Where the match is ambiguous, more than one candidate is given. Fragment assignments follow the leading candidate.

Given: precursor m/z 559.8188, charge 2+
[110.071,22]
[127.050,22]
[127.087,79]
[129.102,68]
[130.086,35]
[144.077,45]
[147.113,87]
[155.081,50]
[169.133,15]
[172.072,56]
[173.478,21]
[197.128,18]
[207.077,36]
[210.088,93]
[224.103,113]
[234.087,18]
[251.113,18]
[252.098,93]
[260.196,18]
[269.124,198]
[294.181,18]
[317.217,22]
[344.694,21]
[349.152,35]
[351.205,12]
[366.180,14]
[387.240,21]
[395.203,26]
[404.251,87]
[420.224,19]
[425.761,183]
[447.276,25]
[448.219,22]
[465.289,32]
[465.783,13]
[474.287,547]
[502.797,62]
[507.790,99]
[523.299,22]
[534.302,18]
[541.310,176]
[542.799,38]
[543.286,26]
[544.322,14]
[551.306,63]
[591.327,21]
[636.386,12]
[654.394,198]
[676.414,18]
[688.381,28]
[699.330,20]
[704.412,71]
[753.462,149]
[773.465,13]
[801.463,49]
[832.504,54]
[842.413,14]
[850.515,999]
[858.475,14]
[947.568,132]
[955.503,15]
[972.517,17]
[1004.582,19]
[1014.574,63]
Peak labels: 147.113 (y1) | 260.196 (y2) | 317.217 (y3) | 404.251 (y4) | 541.310 (y5) | 654.394 (y6) | 753.462 (y7) | 850.515 (y8) | 425.761 (y8++) | 947.568 (y9) | 474.287 (y9++) | 1004.582 (y10) | 502.797 (y10++) | 172.072 (b2) | 269.124 (b3) | 366.180 (b4) | 972.517 (b10) | 129.102 (y1-H2O) | 130.086 (y1-NH3) | 523.299 (y5-H2O) | 636.386 (y6-H2O) | 832.504 (y8-H2O) | 251.113 (b3-H2O) | 252.098 (b3-NH3) | 349.152 (b4-NH3) | 448.219 (b5-NH3) | 842.413 (b9-NH3) | 955.503 (b10-NH3) | 144.077 (a2) | 551.306 (precursor-NH3++) | 127.087 (internal-GP-CO) | 155.081 (internal-GP) | 169.133 (internal-PV-CO) | 197.128 (internal-PV) | 294.181 (internal-PPV) | 351.205 (internal-GPPV) | 395.203 (internal-IHSG) | 534.302 (internal-PVIHS) | 544.322 (internal-PPVIH) | 591.327 (internal-PVIHSG) | 110.071 (Imm-H)
Top candidate: NGPPVIHSGIK
How sure: almost certain
Next best: none
Molecular formula: C50H83N15O14; Precursor mass error: -1.2 ppm; Share of listed intensity explained: 81%; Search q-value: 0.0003; Protein's organism: Mus musculus

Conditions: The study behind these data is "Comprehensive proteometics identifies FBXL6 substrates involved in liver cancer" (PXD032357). Sample source (organism): Mus musculus. Proteins were cut into peptides with trypsin. Instrument and fragmentation method: Orbitrap Fusion, HCD.